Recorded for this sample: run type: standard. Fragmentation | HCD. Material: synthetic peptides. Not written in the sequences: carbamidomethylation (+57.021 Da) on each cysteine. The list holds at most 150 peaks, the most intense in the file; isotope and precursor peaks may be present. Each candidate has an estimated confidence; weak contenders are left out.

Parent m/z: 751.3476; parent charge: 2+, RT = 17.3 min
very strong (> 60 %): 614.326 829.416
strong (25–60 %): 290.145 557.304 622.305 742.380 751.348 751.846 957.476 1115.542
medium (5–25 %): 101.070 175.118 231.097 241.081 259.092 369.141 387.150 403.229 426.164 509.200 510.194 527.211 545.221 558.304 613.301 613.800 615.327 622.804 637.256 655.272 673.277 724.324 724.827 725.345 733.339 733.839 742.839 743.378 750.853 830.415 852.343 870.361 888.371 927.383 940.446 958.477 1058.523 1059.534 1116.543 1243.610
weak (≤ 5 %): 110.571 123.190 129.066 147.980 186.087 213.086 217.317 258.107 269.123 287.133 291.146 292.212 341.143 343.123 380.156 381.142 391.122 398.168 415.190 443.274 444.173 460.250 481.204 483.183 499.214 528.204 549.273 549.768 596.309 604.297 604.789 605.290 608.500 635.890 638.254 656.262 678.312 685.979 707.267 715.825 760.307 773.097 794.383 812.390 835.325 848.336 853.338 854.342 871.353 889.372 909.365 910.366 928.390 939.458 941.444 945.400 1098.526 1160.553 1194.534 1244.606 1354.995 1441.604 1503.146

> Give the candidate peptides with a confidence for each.
EEQGTQSQGPGLDR - 99%

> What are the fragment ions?
y1+ = 175.118, y2+ = 290.145, y3+ = 403.229, y4+ = 460.250, y5+ = 557.304, y6+ = 614.326, y7+ = 742.380, y8+ = 829.416, y9+ = 957.476, y10+ = 1058.523, y11+ = 1115.542, y12+ = 1243.610, y12++ = 622.305, b2+ = 259.092, b3+ = 387.150, b4+ = 444.173, b5+ = 545.221, b6+ = 673.277, b7+ = 760.307, b8+ = 888.371, y6-H2O+ = 596.309, y8-NH3+ = 812.390, y9-H2O+ = 939.458, y9-NH3+ = 940.446, y11-NH3+ = 1098.526, y11-H2O++ = 549.273, y11-NH3++ = 549.768, y12-H2O++ = 613.301, y13-NH3++ = 678.312, b2-H2O+ = 241.081, b3-H2O+ = 369.141, b4-H2O+ = 426.164, b5-H2O+ = 527.211, b6-H2O+ = 655.272, b8-H2O+ = 870.361, b9-H2O+ = 927.383, b12-H2O+ = 1194.534, a2+ = 231.097, p-NH3++ = 742.839, p++ = 751.348, int(QG) = 186.087, int(EQ) = 258.107, int(QGT-H2O) = 269.123, int(QGT) = 287.133, int(QGTQ) = 415.190, Q immonium = 101.070, y2+ iso1 = 291.146, y5+ iso1 = 558.304, y12-H2O++ iso1 = 613.800, y6+ iso1 = 615.327, y12++ iso1 = 622.804, y7+ iso1 = 743.378, p++ iso1 = 751.846, y8+ iso1 = 830.415, b8+ iso1 = 889.372, b9-H2O+ iso1 = 928.390, y9-NH3+ iso1 = 941.444, y9+ iso1 = 958.477, y10+ iso1 = 1059.534, y11+ iso1 = 1116.543, y12+ iso1 = 1244.606

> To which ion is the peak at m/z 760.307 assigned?
m/z 760.307, ion b7+, the first 7 residues (EEQGTQS), charge 1+.